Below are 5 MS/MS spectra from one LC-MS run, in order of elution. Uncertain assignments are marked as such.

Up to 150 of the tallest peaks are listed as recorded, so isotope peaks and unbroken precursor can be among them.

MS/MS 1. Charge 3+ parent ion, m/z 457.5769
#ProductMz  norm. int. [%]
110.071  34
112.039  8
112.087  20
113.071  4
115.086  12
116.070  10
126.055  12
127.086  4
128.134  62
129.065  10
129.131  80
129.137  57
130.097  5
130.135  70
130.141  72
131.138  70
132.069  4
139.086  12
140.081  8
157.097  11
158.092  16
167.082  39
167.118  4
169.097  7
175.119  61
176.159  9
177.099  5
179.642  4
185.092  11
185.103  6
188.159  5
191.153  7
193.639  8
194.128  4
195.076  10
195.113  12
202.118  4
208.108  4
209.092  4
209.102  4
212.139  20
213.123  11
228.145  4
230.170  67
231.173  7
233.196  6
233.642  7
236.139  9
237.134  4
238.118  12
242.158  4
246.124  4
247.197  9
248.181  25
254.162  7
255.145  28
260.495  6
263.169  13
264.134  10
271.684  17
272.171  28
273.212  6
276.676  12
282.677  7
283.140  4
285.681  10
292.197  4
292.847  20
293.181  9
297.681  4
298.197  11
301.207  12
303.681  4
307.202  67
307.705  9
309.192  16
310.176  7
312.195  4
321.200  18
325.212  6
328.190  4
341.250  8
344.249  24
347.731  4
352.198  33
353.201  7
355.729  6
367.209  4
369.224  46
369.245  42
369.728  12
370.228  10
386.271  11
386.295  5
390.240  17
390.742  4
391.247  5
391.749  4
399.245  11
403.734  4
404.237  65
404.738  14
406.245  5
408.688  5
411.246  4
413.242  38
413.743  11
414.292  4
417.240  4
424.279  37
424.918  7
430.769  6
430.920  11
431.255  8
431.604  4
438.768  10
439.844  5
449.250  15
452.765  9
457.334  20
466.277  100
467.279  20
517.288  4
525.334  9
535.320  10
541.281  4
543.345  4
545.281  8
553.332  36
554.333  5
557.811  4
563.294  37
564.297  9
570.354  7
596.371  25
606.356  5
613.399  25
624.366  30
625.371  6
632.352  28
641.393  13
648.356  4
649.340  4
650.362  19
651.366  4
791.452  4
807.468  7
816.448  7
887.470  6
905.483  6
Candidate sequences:
#1 (tmt)-RS(ph)PSPAPPPR (0.65)
#2 (tmt)-RSPS(ph)PAPPPR (0.35)
Source protein: Serine/arginine repetitive matrix protein 1 (SRRM1, Q8IYB3)
Peak identities for the leading candidate:
| m/z | ion |
|---|---|
| 112.09 | imm(R-NH3) |
| 128.13 | tag reporter |
| 129.13 | tag reporter |
| 129.14 | tag reporter |
| 130.14 | tag reporter |
| 130.14 | tag reporter |
| 131.14 | tag reporter |
| 158.09 | y1-NH3 |
| 175.12 | y1 |
| 193.64 | b1++ |
| 230.17 | intact tag |
| 231.17 | intact tag M+1 |
| 233.64 | y4++ |
| 254.16 | y2-H2O |
| 255.15 | y2-NH3 |
| 272.17 | y2 |
| 276.68 | b3-H3PO4++ |
| 352.20 | y3-NH3 |
| 353.20 | y3-NH3 M+1 |
| 369.22 | y3 |
| 370.23 | y3 M+1 |
| 386.27 | b1 |
| 404.24 | b6-H3PO4++ |
| 404.74 | b6-H3PO4++ M+1 |
| 424.92 | precursor-H3PO4+++ |
| 449.25 | y4-NH3 |
| 452.77 | b7-H3PO4++ |
| 466.28 | y4 |
| 467.28 | y4 M+1 |
| 807.47 | b6-H3PO4 |
| 887.47 | y9-H3PO4 |

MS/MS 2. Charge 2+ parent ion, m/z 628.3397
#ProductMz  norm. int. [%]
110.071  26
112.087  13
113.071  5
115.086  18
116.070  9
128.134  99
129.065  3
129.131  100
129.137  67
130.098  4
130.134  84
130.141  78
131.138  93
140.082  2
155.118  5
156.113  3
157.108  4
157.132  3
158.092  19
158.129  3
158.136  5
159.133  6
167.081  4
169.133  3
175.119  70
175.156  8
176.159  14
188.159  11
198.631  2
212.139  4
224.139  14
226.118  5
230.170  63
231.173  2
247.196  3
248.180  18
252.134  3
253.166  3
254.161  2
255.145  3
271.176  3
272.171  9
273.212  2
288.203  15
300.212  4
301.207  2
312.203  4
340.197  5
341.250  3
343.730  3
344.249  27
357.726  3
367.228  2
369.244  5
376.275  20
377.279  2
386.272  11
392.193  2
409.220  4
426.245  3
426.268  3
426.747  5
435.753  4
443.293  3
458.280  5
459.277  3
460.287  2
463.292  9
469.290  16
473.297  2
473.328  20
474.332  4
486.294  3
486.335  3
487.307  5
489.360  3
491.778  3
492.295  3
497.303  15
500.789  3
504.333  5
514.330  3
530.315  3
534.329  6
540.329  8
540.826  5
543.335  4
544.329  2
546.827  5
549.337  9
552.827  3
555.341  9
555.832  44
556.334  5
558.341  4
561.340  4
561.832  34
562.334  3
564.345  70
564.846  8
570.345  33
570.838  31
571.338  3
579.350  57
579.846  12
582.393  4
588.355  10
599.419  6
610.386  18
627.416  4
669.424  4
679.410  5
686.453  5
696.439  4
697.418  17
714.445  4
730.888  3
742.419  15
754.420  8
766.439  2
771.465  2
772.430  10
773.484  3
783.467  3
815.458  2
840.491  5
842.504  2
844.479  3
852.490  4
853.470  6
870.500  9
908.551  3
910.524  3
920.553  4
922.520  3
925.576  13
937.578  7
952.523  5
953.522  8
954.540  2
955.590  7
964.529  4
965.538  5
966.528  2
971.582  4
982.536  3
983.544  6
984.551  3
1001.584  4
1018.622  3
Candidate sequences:
#1 (tmt)-RGALSSS(ph)LR (0.85)
#2 (tmt)-RGALSS(ph)SLR (0.10)
Modified residues: a TMT 6/10/11-plex tag on the N-terminus and phosphorylation on S7
Chemical formula: C46[13C]4H92N16[15N]O18P
Monoisotopic mass: 1254.6648 Da
Precursor error: +0.0 ppm
Backbone bonds with an ion: 6 of 8
Source protein: IQ motif and SEC7 domain-containing protein 2 (IQSEC2, Q5JU85)
Order not fixed by the main ion series: L4-S5, S6-S7
Peak identities for the leading candidate:
| m/z | ion |
|---|---|
| 112.09 | imm(R-NH3) |
| 128.13 | tag reporter |
| 129.13 | tag reporter |
| 129.14 | tag reporter |
| 130.13 | tag reporter |
| 130.14 | tag reporter |
| 131.14 | tag reporter |
| 157.11 | y1-H2O |
| 158.09 | y1-NH3 |
| 175.12 | y1 |
| 230.17 | intact tag |
| 231.17 | intact tag M+1 |
| 271.18 | y2-NH3 |
| 288.20 | y2 |
| 357.73 | b5++ |
| 386.27 | b1 |
| 426.27 | b2-NH3 |
| 435.75 | b7-H3PO4++ |
| 443.29 | b2 |
| 486.34 | a3 |
| 492.30 | b8-H3PO4++ |
| 497.30 | b3-NH3 |
| 514.33 | b3 |
| 579.35 | precursor-H3PO4++ |
| 579.85 | precursor-H3PO4++ M+1 |
| 610.39 | b4-NH3 |
| 686.45 | a5 |
| 696.44 | b5-H2O |
| 697.42 | b5-NH3 |
| 714.45 | b5 |
| 772.43 | y8-H3PO4 |
| 783.47 | b6-H2O |
| 870.50 | b7-H3PO4 |

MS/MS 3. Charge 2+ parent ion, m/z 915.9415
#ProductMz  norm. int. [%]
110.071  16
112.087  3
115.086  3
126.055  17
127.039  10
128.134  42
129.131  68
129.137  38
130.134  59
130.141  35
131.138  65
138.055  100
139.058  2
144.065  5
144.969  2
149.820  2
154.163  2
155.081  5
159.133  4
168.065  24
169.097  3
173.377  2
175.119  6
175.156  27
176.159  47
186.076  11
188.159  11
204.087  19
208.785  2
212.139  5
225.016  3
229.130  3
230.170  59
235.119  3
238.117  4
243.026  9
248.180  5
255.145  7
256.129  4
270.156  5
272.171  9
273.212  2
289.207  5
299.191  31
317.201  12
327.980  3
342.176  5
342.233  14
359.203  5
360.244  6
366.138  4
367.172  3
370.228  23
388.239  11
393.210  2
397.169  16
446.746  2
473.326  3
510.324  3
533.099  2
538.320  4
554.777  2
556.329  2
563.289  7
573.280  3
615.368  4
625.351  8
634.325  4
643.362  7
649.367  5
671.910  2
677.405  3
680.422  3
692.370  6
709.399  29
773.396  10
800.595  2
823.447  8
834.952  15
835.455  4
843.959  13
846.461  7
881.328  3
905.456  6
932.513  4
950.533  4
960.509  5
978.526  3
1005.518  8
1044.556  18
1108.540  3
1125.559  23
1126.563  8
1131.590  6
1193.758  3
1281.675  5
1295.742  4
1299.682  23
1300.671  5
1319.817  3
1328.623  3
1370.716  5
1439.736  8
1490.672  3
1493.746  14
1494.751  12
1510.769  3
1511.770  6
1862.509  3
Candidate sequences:
#1 (tmt)-SAPAS(ph)PTHPGLM(ox)SPR (0.65)
#2 (tmt)-SAPASPT(ph)HPGLM(ox)SPR (0.20)
#3 (tmt)-S(ph)APASPTHPGLM(ox)SPR (0.15)
Source protein: Forkhead box protein K1 (FOXK1, P85037)
Peak identities for the leading candidate:
| m/z | ion |
|---|---|
| 110.07 | imm(H) |
| 112.09 | imm(R-NH3) |
| 128.13 | tag reporter |
| 129.13 | tag reporter |
| 129.14 | tag reporter |
| 130.13 | tag reporter |
| 130.14 | tag reporter |
| 131.14 | tag reporter |
| 175.12 | y1 |
| 230.17 | intact tag |
| 255.15 | y2-NH3 |
| 272.17 | y2 |
| 289.21 | a1 |
| 317.20 | b1 |
| 342.18 | y3-NH3 |
| 359.20 | y3 |
| 360.24 | a2 |
| 370.23 | b2-H2O |
| 388.24 | b2 |
| 538.32 | b4-H2O |
| 554.78 | y10++ |
| 556.33 | b4 |
| 625.35 | b5-H3PO4 |
| 709.40 | y7-CH4SO |
| 773.40 | y7 |
| 823.45 | b7-H3PO4 |
| 846.46 | y8-CH4SO |
| 960.51 | b8-H3PO4 |
| 1044.56 | y10-CH4SO |

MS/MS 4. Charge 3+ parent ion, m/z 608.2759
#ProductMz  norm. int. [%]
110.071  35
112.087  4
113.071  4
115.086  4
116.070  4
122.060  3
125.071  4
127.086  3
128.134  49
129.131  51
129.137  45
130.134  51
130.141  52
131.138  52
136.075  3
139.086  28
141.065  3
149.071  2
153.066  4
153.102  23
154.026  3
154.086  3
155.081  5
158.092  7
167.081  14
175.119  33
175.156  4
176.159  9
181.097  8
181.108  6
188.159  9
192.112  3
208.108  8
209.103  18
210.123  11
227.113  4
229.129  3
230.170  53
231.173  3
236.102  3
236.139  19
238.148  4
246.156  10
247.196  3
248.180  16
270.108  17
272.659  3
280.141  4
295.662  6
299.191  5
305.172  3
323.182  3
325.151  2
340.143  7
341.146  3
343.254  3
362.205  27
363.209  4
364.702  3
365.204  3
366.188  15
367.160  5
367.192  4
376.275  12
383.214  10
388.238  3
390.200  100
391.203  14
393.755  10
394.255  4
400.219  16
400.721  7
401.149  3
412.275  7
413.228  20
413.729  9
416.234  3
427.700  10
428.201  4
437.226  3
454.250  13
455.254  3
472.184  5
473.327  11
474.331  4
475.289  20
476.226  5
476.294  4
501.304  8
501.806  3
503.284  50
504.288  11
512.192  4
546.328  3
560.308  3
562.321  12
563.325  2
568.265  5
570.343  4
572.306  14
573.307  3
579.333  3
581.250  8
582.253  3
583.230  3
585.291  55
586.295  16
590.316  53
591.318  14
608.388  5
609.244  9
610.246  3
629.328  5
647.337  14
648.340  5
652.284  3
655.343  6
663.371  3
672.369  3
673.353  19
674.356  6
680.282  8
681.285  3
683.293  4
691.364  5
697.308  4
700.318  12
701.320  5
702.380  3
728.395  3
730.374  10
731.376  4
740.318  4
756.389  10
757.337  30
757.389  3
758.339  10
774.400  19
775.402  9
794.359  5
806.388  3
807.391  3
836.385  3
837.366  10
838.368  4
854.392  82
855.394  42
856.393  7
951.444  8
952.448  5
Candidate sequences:
#1 (tmt)-C(cam)LSTT(ph)PPGDMAHAR (0.98)
Modified residues: a TMT 6/10/11-plex tag on the N-terminus, carbamidomethylation on C1 and phosphorylation on T5
Chemical formula: C69[13C]4H121N21[15N]O26PS2
Monoisotopic mass: 1821.8106 Da
Precursor error: -2.6 ppm
Backbone bonds with an ion: 13 of 13
Source protein: Uncharacterized protein KIAA1671 (KIAA1671, Q9BY89)
Order not fixed by the main ion series: none
Peak identities:
| m/z | ion |
|---|---|
| 110.07 | imm(H) |
| 112.09 | imm(R-NH3) |
| 127.09 | PG-CO internal |
| 128.13 | tag reporter |
| 129.13 | tag reporter |
| 129.14 | tag reporter |
| 130.13 | tag reporter |
| 130.14 | tag reporter |
| 131.14 | tag reporter |
| 155.08 | PG internal |
| 158.09 | y1-NH3 |
| 175.12 | y1 |
| 181.11 | AH-CO internal |
| 192.11 | y3++ |
| 209.10 | AH internal |
| 229.13 | y2-NH3 |
| 230.17 | intact tag |
| 231.17 | intact tag M+1 |
| 246.16 | y2 |
| 270.11 | PGD internal |
| 280.14 | AHA internal |
| 340.14 | MAH internal |
| 341.15 | MAH internal M+1 |
| 362.21 | a1 |
| 363.21 | a1 M+1 |
| 365.20 | y3-H2O |
| 366.19 | y3-NH3 |
| 367.16 | PPGD internal |
| 367.19 | y3-NH3 M+1 |
| 383.21 | y3 |
| 390.20 | b1 |
| 391.20 | b1 M+1 |
| 401.15 | PGDM internal |
| 427.70 | y8++ |
| 428.20 | y8++ M+1 |
| 437.23 | y4-NH3 |
| 454.25 | y4 |
| 455.25 | y4 M+1 |
| 472.18 | PGDMA internal |
| 475.29 | a2 |
| 476.23 | y9++ |
| 476.29 | a2 M+1 |
| 503.28 | b2 |
| 504.29 | b2 M+1 |
| 562.32 | a3 |
| 563.33 | a3 M+1 |
| 568.27 | y5-NH3 |
| 572.31 | b3-H2O |
| 573.31 | b3-H2O M+1 |
| 585.29 | y5 |
| 586.30 | y5 M+1 |
| 590.32 | b3 |
| 591.32 | b3 M+1 |
| 609.24 | PGDMAH internal |
| 610.25 | PGDMAH internal M+1 |
| 663.37 | a4 |
| 673.35 | b4-H2O |
| 674.36 | b4-H2O M+1 |
| 683.29 | y6-NH3 |
| 691.36 | b4 |
| 700.32 | y6 |
| 701.32 | y6 M+1 |
| 740.32 | y7-NH3 |
| 757.34 | y7 |
| 758.34 | y7 M+1 |
| 774.40 | b5-H3PO4 |
| 775.40 | b5-H3PO4 M+1 |
| 836.39 | y8-H2O |
| 837.37 | y8-NH3 |
| 838.37 | y8-NH3 M+1 |
| 854.39 | y8 |
| 855.39 | y8 M+1 |
| 856.39 | y8 M+2 |
| 951.44 | y9 |
| 952.45 | y9 M+1 |

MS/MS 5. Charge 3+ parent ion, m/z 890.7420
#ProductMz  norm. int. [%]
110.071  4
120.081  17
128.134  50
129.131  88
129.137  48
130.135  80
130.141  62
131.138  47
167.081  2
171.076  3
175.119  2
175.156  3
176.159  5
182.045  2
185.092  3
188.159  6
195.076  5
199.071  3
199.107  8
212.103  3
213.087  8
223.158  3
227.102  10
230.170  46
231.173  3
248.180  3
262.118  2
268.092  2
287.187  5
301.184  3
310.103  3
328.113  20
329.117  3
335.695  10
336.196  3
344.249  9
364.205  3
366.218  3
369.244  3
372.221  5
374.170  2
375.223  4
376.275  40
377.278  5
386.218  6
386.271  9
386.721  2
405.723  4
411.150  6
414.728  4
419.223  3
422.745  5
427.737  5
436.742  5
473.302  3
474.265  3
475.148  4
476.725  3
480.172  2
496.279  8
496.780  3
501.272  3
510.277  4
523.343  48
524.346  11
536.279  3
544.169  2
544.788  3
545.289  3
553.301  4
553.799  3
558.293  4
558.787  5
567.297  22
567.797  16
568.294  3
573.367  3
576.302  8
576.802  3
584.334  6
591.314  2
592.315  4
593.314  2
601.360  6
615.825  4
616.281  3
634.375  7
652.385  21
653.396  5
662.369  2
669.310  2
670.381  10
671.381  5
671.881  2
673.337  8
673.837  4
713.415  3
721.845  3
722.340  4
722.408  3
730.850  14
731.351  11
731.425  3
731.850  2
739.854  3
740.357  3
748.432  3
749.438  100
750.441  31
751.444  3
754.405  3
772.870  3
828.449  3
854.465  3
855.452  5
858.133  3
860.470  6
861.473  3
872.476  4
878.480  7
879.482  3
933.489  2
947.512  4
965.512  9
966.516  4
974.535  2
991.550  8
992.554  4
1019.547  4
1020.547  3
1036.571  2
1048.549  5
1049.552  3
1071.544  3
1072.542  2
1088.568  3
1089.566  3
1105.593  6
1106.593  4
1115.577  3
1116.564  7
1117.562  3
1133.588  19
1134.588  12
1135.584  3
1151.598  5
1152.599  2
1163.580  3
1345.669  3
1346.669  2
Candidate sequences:
#1 (tmt)-RSQS(ph)TTFNPDDM(ox)SEPEFK(tmt) (0.95)
Modified residues: a TMT 6/10/11-plex tag on the N-terminus, phosphorylation on S4, oxidation on M12 and a TMT 6/10/11-plex tag on K18
Chemical formula: C105[13C]8H175N26[15N]2O42PS
Monoisotopic mass: 2669.2086 Da
Precursor error: -1.7 ppm
Backbone bonds with an ion: 10 of 17
Source protein: Liprin-beta-1 (PPFIBP1, Q86W92)
Order not fixed by the main ion series: S4-N8, P9-M12
Peak identities:
| m/z | ion |
|---|---|
| 120.08 | imm(F) |
| 128.13 | tag reporter |
| 129.13 | tag reporter |
| 129.14 | tag reporter |
| 130.14 | tag reporter |
| 130.14 | tag reporter |
| 131.14 | tag reporter |
| 185.09 | PD-CO internal |
| 199.11 | EP-CO internal |
| 212.10 | NP internal |
| 213.09 | PD internal |
| 227.10 | EP internal |
| 230.17 | intact tag |
| 231.17 | intact tag M+1 |
| 262.12 | FN internal |
| 301.18 | b3++ |
| 328.11 | PDD internal |
| 329.12 | PDD internal M+1 |
| 335.70 | b4-H3PO4++ |
| 336.20 | b4-H3PO4++ M+1 |
| 366.22 | y4-H2O++ |
| 374.17 | PEF internal |
| 375.22 | y4++ |
| 376.28 | y1 |
| 377.28 | y1 M+1 |
| 386.22 | b5-H3PO4++ |
| 386.27 | b1 |
| 386.72 | b5-H3PO4++ M+1 |
| 436.74 | b6-H3PO4++ |
| 473.30 | b2 |
| 475.15 | PDDM(ox) internal |
| 476.73 | b6-H2O++ |
| 510.28 | b7-H3PO4++ |
| 523.34 | y2 |
| 524.35 | y2 M+1 |
| 567.30 | b8-H3PO4++ |
| 567.80 | b8-H3PO4++ M+1 |
| 568.29 | b8-H3PO4++ M+2 |
| 573.37 | a3 |
| 584.33 | b3-NH3 |
| 601.36 | b3 |
| 615.83 | b9-H3PO4++ |
| 616.28 | b8++ |
| 634.38 | y3-H2O |
| 652.39 | y3 |
| 670.38 | b4-H3PO4 |
| 671.38 | b4-H3PO4 M+1 |
| 673.34 | b10-H3PO4++ |
| 673.84 | b10-H3PO4++ M+1 |
| 730.85 | b11-H3PO4++ |
| 731.35 | b11-H3PO4++ M+1 |
| 731.43 | y4-H2O |
| 731.85 | b11-H3PO4++ M+2 |
| 749.44 | y4 |
| 750.44 | y4 M+1 |
| 751.44 | y4 M+2 |
| 860.47 | y5-H2O |
| 861.47 | y5-H2O M+1 |
| 872.48 | b6-H3PO4 |
| 878.48 | y5 |
| 879.48 | y5 M+1 |
| 965.51 | y6 |
| 966.52 | y6 M+1 |
| 1019.55 | b7-H3PO4 |
| 1020.55 | b7-H3PO4 M+1 |
| 1048.55 | y7-CH4SO |
| 1049.55 | y7-CH4SO M+1 |
| 1133.59 | b8-H3PO4 |
| 1134.59 | b8-H3PO4 M+1 |
| 1135.58 | b8-H3PO4 M+2 |
| 1163.58 | y8-CH4SO |
| 1345.67 | b10-H3PO4 |
| 1346.67 | b10-H3PO4 M+1 |

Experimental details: The sample originates from Homo sapiens. Enzymatic digestion was performed using trypsin. Instrument | Q Exactive.